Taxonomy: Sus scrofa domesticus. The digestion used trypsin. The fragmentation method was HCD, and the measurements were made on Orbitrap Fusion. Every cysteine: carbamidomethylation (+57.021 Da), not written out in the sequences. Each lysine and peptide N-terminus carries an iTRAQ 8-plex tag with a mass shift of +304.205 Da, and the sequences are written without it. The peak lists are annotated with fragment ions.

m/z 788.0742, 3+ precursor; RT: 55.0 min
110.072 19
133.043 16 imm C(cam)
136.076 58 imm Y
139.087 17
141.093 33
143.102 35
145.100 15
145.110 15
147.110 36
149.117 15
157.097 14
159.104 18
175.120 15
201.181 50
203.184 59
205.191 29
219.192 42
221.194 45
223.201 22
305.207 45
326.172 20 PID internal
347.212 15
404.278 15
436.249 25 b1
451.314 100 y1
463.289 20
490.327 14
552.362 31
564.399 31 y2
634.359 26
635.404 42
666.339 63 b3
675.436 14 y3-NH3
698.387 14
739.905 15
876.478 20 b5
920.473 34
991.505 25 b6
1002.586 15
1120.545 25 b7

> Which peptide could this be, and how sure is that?
MTEPIDEYCVQQLK (firm, 99%)

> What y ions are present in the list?
y1 and y2.

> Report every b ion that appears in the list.
b1, b3, b5, b6 and b7.

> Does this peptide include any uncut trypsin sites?
Missed sites: 0.